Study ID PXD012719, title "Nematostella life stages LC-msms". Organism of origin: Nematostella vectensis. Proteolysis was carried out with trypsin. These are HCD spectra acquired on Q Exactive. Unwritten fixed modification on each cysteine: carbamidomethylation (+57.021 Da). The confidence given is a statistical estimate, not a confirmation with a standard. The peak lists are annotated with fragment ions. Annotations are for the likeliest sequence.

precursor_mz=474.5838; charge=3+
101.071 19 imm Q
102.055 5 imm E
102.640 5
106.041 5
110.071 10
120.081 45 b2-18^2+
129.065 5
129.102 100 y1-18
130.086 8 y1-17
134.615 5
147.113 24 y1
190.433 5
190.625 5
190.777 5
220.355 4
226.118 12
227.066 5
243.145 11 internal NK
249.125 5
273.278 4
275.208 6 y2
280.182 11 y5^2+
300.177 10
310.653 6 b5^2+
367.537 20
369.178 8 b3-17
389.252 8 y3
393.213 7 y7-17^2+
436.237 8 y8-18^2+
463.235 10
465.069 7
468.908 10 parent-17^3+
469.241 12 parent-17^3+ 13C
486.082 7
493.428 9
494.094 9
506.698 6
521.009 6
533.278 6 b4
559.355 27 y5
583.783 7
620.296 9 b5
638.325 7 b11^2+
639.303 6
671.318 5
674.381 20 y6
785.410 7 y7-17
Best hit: KQEFSQDGINKK, 0.99
Mods: none
Calculated mass: 1420.7310 Da
Matched intensity: 67%
Cleavages seen: 7 of 11
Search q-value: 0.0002
Order not fixed by the main ion series: K1-F4, G8-I9